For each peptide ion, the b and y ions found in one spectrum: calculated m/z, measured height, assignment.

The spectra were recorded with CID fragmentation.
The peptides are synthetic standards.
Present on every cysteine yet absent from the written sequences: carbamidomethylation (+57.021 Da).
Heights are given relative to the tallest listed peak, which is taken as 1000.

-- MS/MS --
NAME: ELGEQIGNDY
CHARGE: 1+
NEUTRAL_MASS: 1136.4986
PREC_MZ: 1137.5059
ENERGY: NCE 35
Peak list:
(411.151,145) <y3>
(429.198,39) <b4>
(468.173,66) <y4>
(557.257,105) <b5>
(581.257,540) <y5>
(670.341,579) <b6>
(709.315,513) <y6>
(727.362,184) <b7>
(838.358,92) <y7>
(841.405,276) <b8>
(895.379,355) <y8>
(956.432,1000) <b9>
(1008.463,53) <y9>

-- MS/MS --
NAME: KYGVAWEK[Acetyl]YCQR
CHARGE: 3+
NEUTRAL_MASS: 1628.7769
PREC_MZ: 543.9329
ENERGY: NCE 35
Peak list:
(175.119,40) <y1>
(224.631,10) <b4(2+)>
(232.108,50) <y3(2+)>
(292.166,30) <b2>
(303.178,150) <y2>
(313.639,220) <y4(2+)>
(349.187,10) <b3>
(353.190,100) <b6(2+)>
(398.692,340) <y5(2+)>
(417.711,190) <b7(2+)>
(448.255,260) <b4>
(463.208,800) <y3>
(502.764,810) <b8(2+)>
(519.293,260) <b5>
(556.253,150) <y7(2+)>
(584.295,190) <b9(2+)>
(591.772,210) <y8(2+)>
(626.271,1000) <y4>
(641.306,10) <y9(2+)>
(664.311,90) <b10(2+)>
(669.817,70) <y10(2+)>
(705.372,330) <b6>
(728.340,170) <b11(2+)>
(751.348,90) <y11(2+)>
(796.377,360) <y5>
(834.414,200) <b7>
(925.420,70) <y6>
(1004.520,140) <b8>
(1167.583,30) <b9>

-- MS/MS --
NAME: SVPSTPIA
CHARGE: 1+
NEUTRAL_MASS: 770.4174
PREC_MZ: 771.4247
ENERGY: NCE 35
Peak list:
(300.192,140) <y3>
(401.239,20) <y4>
(472.240,90) <b5>
(569.293,10) <b6>
(585.324,1000) <y6>
(682.377,60) <b7>

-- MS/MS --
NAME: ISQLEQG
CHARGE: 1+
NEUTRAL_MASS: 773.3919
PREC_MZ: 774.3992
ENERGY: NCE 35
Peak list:
(329.182,100) <b3>
(333.140,40) <y3>
(442.266,190) <b4>
(446.225,80) <y4>
(571.309,740) <b5>
(574.283,130) <y5>
(661.315,20) <y6>
(699.367,1000) <b6>

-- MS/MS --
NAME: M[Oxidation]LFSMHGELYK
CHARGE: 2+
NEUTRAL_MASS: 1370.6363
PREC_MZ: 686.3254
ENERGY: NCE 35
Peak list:
(261.127,300) <b2>
(310.176,167) <y2>
(408.195,467) <b3>
(423.260,233) <y3>
(482.731,100) <y8(2+)>
(495.227,67) <b4>
(531.741,67) <b9(2+)>
(552.303,67) <y4>
(556.266,667) <y9(2+)>
(609.324,600) <y5>
(613.273,133) <b10(2+)>
(626.268,67) <b5>
(746.383,633) <y6>
(763.327,200) <b6>
(820.348,67) <b7>
(877.424,333) <y7>
(949.391,233) <b8>
(964.456,1000) <y8>
(1062.475,667) <b9>
(1111.524,800) <y9>
(1224.608,67) <y10>
(1225.538,333) <b10>

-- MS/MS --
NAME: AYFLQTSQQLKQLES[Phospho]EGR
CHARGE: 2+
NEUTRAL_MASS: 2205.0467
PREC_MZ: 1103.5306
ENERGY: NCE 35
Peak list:
(361.183,250) <y3>
(382.176,340) <b3>
(495.260,130) <b4>
(528.181,730) <y4>
(570.276,100) <y9(2+)>
(623.319,90) <b5>
(634.306,130) <y10(2+)>
(654.851,260) <b11(2+)>
(657.224,60) <y5>
(698.335,50) <y11(2+)>
(718.880,60) <b12(2+)>
(724.366,270) <b6>
(770.308,300) <y6>
(775.422,120) <b13(2+)>
(792.375,340) <y13(2+)>
(811.398,700) <b7>
(839.944,70) <b14(2+)>
(856.404,90) <y14(2+)>
(898.367,40) <y7>
(912.946,440) <y15(2+)>
(923.443,340) <b15(2+)>
(939.457,920) <b8>
(986.480,450) <y16(2+)>
(987.964,240) <b16(2+)>
(1026.462,680) <y8>
(1067.516,730) <b9>
(1139.546,230) <y9>
(1180.600,970) <b10>
(1267.604,60) <y10>
(1308.695,590) <b11>
(1395.663,80) <y11>
(1436.753,670) <b12>
(1482.695,480) <y12>
(1549.837,410) <b13>
(1583.742,200) <y13>
(1678.880,1000) <b14>
(1974.921,120) <b16>

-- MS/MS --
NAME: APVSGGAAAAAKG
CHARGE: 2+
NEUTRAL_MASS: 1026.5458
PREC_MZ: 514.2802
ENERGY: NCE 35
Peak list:
(169.097,120) <b2>
(204.134,50) <y2>
(268.166,120) <b3>
(275.171,50) <y3>
(337.185,60) <y9(2+)>
(346.208,80) <y4>
(355.198,110) <b4>
(412.219,60) <b5>
(417.246,70) <y5>
(430.235,80) <y11(2+)>
(469.241,70) <b6>
(476.764,80) <b12(2+)>
(478.762,780) <y12(2+)>
(488.283,90) <y6>
(540.278,50) <b7>
(559.320,50) <y7>
(611.315,60) <b8>
(616.341,160) <y8>
(673.363,470) <y9>
(682.352,80) <b9>
(753.389,120) <b10>
(760.395,1000) <y10>
(824.426,260) <b11>
(859.463,330) <y11>

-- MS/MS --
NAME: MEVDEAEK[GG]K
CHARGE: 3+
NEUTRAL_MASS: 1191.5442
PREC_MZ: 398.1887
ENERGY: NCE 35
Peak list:
(147.113,40) <y1>
(195.129,30) <y2(2+)>
(259.650,50) <y3(2+)>
(261.090,510) <b2>
(295.169,250) <y4(2+)>
(360.159,530) <b3>
(389.251,320) <y2>
(417.204,90) <y6(2+)>
(466.738,1000) <y7(2+)>
(475.186,190) <b4>
(518.293,440) <y3>
(531.259,530) <y8(2+)>
(589.330,160) <y4>
(604.228,390) <b5>
(675.265,70) <b6>
(718.373,80) <y5>
(804.308,30) <b7>
(833.400,60) <y6>

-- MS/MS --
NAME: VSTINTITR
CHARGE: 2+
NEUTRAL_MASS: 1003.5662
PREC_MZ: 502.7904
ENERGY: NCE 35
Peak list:
(175.119,30) <y1>
(187.108,60) <b2>
(276.167,60) <y2>
(288.155,10) <b3>
(359.216,10) <y6(2+)>
(389.251,50) <y3>
(401.239,1000) <b4>
(409.740,100) <y7(2+)>
(453.256,30) <y8(2+)>
(490.298,70) <y4>
(515.282,10) <b5>
(604.341,300) <y5>
(717.425,90) <y6>
(818.473,190) <y7>
(905.505,40) <y8>

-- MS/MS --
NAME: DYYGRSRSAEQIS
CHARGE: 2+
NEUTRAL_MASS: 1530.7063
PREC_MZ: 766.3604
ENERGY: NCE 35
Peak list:
(528.747,10) <b9(2+)>
(593.268,150) <b10(2+)>
(627.315,30) <y11(2+)>
(655.283,20) <b5>
(657.297,110) <b11(2+)>
(708.847,1000) <y12(2+)>
(713.839,80) <b12(2+)>
(742.315,10) <b6>
(877.437,40) <y8>
(898.417,10) <b7>

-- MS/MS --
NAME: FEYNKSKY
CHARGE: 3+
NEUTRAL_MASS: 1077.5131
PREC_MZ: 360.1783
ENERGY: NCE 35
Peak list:
(182.081,150) <y1>
(199.108,40) <y3(2+)>
(263.155,40) <y4(2+)>
(277.118,190) <b2>
(310.176,30) <y2>
(320.177,30) <y5(2+)>
(341.663,40) <b5(2+)>
(385.179,10) <b6(2+)>
(397.208,150) <y3>
(401.708,1000) <y6(2+)>
(440.182,50) <b3>
(449.227,90) <b7(2+)>
(466.230,500) <y7(2+)>
(525.303,10) <y4>
(639.346,20) <y5>

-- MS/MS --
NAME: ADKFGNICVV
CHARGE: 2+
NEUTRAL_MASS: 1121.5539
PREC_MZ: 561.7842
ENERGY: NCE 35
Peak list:
(187.071,30) <b2>
(217.155,110) <y2>
(260.132,200) <b5(2+)>
(315.166,180) <b3>
(373.695,50) <b7(2+)>
(377.185,590) <y3>
(453.711,130) <b8(2+)>
(462.235,90) <b4>
(468.752,90) <y8(2+)>
(490.269,210) <y4>
(503.245,1000) <b9(2+)>
(519.256,90) <b5>
(526.266,90) <y9(2+)>
(604.312,40) <y5>
(633.299,150) <b6>
(661.334,70) <y6>
(746.383,710) <b7>
(808.402,300) <y7>
(906.414,280) <b8>
(936.497,80) <y8>
(1005.482,190) <b9>

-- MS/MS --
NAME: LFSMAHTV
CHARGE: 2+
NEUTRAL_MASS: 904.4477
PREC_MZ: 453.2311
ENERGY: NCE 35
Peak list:
(261.160,431) <b2>
(348.192,69) <b3>
(356.193,14) <y3>
(394.692,28) <b7(2+)>
(396.689,14) <y7(2+)>
(427.230,69) <y4>
(558.270,69) <y5>
(645.302,1000) <y6>
(792.371,42) <y7>

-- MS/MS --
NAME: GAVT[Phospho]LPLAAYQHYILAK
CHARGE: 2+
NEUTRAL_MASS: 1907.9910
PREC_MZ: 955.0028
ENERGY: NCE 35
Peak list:
(331.234,60) <y3>
(409.148,20) <b4>
(444.318,30) <y4>
(518.285,20) <y8(2+)>
(522.232,40) <b5>
(553.803,20) <y9(2+)>
(589.322,30) <y10(2+)>
(607.381,100) <y5>
(619.285,30) <b6>
(645.864,30) <y11(2+)>
(651.816,30) <b12(2+)>
(694.390,140) <y12(2+)>
(732.369,30) <b7>
(733.347,30) <b13(2+)>
(744.440,130) <y6>
(750.932,340) <y13(2+)>
(789.889,80) <b14(2+)>
(803.406,30) <b8>
(841.439,160) <y14(2+)>
(846.431,40) <b15(2+)>
(872.499,110) <y7>
(874.443,50) <b9>
(881.950,100) <b16(2+)>
(890.974,120) <y15(2+)>
(926.492,90) <y16(2+)>
(1035.562,190) <y8>
(1037.507,20) <b10>
(1106.599,220) <y9>
(1165.565,30) <b11>
(1177.636,110) <y10>
(1290.720,40) <y11>
(1302.624,50) <b12>
(1387.773,1000) <y12>
(1465.688,40) <b13>
(1500.857,30) <y13>
(1578.772,40) <b14>
(1691.856,20) <b15>